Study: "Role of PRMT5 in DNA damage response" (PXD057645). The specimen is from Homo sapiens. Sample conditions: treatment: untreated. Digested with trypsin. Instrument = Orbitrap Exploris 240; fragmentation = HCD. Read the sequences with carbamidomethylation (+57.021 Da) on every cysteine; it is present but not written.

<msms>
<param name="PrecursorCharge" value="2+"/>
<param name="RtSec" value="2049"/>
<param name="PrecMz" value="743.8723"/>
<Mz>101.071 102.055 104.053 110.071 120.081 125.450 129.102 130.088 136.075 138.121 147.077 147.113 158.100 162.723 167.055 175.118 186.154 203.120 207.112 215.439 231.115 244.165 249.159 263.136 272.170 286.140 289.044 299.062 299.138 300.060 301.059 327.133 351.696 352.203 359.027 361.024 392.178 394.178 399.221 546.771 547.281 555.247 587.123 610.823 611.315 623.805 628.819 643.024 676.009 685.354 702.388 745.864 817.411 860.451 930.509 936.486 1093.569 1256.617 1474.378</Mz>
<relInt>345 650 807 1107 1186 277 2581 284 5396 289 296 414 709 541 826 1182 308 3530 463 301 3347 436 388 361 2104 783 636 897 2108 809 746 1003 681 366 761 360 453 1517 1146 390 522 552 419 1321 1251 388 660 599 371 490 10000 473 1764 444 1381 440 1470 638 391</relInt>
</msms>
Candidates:
1. MVYYLDPSSQKR (99%)
Modifications: none; Mass error: +1.0 ppm; Share of listed intensity explained: 59%; Backbone bonds with an ion: 6 of 11; Source protein: N-alpha-acetyltransferase 15, NatA auxiliary subunit (NAA15, Q9BXJ9); Protein's organism: Homo sapiens; Order not fixed by the main ion series: M1-V2, P7-K11
Fragment assignments:
101.07  imm. Q
104.05  imm. M
136.08  imm. Y
175.12  y1
203.12  a2
231.12  b2
263.14  int(VY)
299.14  int(YY-CO)
327.13  int(YY)
351.70  y6²⁺
392.18  int(YLD)
394.18  b3
547.28  y9²⁺
555.25  int(YYLD)
628.82  y10²⁺
685.35  y6-NH3
702.39  y6
817.41  y7
930.51  y8
1093.57  y9
1256.62  y10